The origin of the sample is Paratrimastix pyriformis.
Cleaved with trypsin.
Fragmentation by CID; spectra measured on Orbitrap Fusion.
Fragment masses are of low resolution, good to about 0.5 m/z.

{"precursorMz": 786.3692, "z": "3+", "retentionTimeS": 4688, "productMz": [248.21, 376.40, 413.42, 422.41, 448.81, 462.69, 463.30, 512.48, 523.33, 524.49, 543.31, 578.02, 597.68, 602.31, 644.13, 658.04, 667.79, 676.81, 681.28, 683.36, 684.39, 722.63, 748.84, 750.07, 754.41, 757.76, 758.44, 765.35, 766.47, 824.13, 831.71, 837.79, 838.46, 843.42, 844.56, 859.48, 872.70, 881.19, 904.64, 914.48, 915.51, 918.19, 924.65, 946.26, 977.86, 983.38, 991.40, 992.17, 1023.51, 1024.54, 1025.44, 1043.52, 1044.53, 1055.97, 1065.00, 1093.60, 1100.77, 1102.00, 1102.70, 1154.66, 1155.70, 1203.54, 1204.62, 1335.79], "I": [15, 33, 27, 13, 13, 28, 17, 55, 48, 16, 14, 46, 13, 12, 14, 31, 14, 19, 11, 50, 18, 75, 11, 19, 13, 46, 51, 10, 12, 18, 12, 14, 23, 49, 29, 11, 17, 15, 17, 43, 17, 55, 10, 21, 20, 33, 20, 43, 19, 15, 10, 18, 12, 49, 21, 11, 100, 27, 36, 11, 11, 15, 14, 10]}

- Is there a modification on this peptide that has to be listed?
  Yes, it is modified: a TMT 6/10/11-plex tag on the N-terminus, carbamidomethylation on C9, carbamidomethylation on C12, carbamidomethylation on C13 and a TMT 6/10/11-plex tag on K15.

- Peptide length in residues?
  It contains 15 residues.

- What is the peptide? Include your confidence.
  [TMT6plex]-QQHSDVVMC[Carbamidomethyl]EAC[Carbamidomethyl]C[Carbamidomethyl]FK[TMT6plex]
Conf.: very high, 99%

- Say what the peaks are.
  - 376.40: y1
- 413.42: b5^2
- 422.41: y4^2
- 462.69: b6^2
- 512.48: b7^2
- 523.33: y2
- 524.49: y2 isotope
- 578.02: b8^2
- 602.31: y7^2
- 658.04: b9^2
- 667.79: y8^2
- 683.36: y3
- 684.39: y3 isotope
- 722.63: b10^2
- 748.84: b11-H2O^2
- 757.76: b11^2
- 837.79: b12^2
- 843.42: y4
- 844.56: y4 isotope
- 914.48: y5
- 915.51: y5 isotope
- 918.19: b13^2
- 991.40: b14^2 or y14-H2O^2
- 1023.51: b7
- 1024.54: b7 isotope
- 1043.52: y6
- 1044.53: y6 isotope
- 1154.66: b8
- 1203.54: y7
- 1204.62: y7 isotope

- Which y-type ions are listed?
  y1, y2, y3, y4, y5, y6, y7 and y8.

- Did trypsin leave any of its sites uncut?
  Missed cleavages: none.

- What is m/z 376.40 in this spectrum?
  m/z 376.40: y1, the last residue (K), charge 1+.

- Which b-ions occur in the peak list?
  b5, b6, b7, b8, b9, b10, b11, b12 and b13.